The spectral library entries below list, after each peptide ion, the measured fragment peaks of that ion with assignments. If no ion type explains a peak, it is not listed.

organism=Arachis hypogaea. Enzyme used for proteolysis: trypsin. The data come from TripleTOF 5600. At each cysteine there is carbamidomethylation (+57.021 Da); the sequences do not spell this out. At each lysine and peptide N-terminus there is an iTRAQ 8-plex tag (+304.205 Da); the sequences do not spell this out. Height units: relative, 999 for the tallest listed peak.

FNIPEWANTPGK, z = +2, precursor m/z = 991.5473
451.3254	36	y1
452.2789	36	b1
566.3199	122	b2
605.3845	89	y3
651.4009	38	a3
679.4067	177	b3
820.4962	36	y5
905.4910	36	b5
982.5345	45	precursor-H2O^2
983.0564	34	precursor-NH3^2
1303.7029	82	y9
1982.0957	999	precursor
Posterior probability: 99%